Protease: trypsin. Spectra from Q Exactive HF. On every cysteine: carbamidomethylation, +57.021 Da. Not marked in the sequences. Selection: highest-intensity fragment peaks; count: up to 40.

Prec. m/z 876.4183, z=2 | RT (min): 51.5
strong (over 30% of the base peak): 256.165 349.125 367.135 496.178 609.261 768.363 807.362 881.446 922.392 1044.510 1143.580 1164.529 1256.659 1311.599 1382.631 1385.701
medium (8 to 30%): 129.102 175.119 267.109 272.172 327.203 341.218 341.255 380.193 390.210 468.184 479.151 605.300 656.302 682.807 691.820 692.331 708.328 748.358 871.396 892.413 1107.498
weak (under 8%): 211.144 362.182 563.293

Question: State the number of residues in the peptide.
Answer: 15 residues in total.

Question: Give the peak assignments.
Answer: y1 +R (175.12), y4 +GTG (390.21), y6 +SQ (605.30), y7 +Y (768.36), y8 +L (881.45), y9 +Y (1044.51), y10 +V (1143.58), y11 +L (1256.66), y12 +E (1385.70), b3 +NDH (367.14), b4 +E (496.18), b5 +L (609.26), b6 +V (708.33), b7 +Y (871.40), y10-H2O²⁺ (563.29), b3-H2O (349.13), b4-NH3 (479.15), a4 (468.18), int. HE (267.11), int. HEL-H2O (362.18), int. HEL (380.19)

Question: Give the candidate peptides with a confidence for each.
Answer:
1) NDHELVYLYSQGTGR	very high

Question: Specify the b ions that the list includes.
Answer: b3, b4, b5, b6 and b7.